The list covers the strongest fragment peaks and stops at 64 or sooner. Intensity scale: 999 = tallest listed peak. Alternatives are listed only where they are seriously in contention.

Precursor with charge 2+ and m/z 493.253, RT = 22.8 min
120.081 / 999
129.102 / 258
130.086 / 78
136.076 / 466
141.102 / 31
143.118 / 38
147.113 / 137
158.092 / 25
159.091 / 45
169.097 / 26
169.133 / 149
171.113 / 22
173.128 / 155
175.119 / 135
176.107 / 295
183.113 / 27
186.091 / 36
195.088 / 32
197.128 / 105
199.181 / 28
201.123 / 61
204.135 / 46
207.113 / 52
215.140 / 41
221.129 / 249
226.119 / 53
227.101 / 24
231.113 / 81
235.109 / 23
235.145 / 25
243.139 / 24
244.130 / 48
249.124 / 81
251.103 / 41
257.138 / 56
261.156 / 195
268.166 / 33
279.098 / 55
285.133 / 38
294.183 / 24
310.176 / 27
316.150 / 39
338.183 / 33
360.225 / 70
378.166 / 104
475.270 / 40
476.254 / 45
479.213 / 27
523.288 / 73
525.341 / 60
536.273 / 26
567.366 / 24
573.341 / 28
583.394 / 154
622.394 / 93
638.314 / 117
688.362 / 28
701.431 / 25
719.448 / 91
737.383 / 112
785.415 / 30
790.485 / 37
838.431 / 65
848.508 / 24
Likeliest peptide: FTVDYVNK
Probability correct: 99%
Modifications: none
Formula: C46H68N10O14
Calculated mass: 984.4916 Da
Intensity explained: 62%
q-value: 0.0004
Order taken from the database: none
Explained peaks:
120.081 / 999 [F immonium]
129.102 / 258 [y1-H2O]
130.086 / 78 [y1-NH3]
136.076 / 466 [Y immonium]
141.102 / 31 [?]
143.118 / 38 [?]
147.113 / 137 [y1]
158.092 / 25 [?]
159.091 / 45 [?]
169.097 / 26 [?]
169.133 / 149 [?]
171.113 / 22 [?]
173.128 / 155 [internal-TV-CO]
175.119 / 135 [?]
176.107 / 295 [?]
183.113 / 27 [internal-TV-H2O]
186.091 / 36 [?]
195.088 / 32 [?]
197.128 / 105 [?]
199.181 / 28 [?]
201.123 / 61 [internal-TV]
204.135 / 46 [?]
207.113 / 52 [?]
215.140 / 41 [?]
221.129 / 249 [a2]
226.119 / 53 [?]
227.101 / 24 [?]
231.113 / 81 [b2-H2O]
235.109 / 23 [?]
235.145 / 25 [?]
243.139 / 24 [?]
244.130 / 48 [y2-NH3]
249.124 / 81 [b2]
251.103 / 41 [internal-DY-CO]
257.138 / 56 [?]
261.156 / 195 [y2]
268.166 / 33 [?]
279.098 / 55 [internal-DY]
285.133 / 38 [?]
294.183 / 24 [?]
310.176 / 27 [?]
316.150 / 39 [internal-TVD]
338.183 / 33 [?]
360.225 / 70 [y3]
378.166 / 104 [internal-VDY]
475.270 / 40 [?]
476.254 / 45 [?]
479.213 / 27 [internal-TVDY]
523.288 / 73 [y4]
525.341 / 60 [?]
536.273 / 26 [?]
567.366 / 24 [?]
573.341 / 28 [?]
583.394 / 154 [?]
622.394 / 93 [?]
638.314 / 117 [y5]
688.362 / 28 [?]
701.431 / 25 [?]
719.448 / 91 [?]
737.383 / 112 [y6]
785.415 / 30 [?]
790.485 / 37 [?]
838.431 / 65 [y7]
848.508 / 24 [?]

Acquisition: The protease used was trypsin. Instrument: Q Exactive HF, HCD.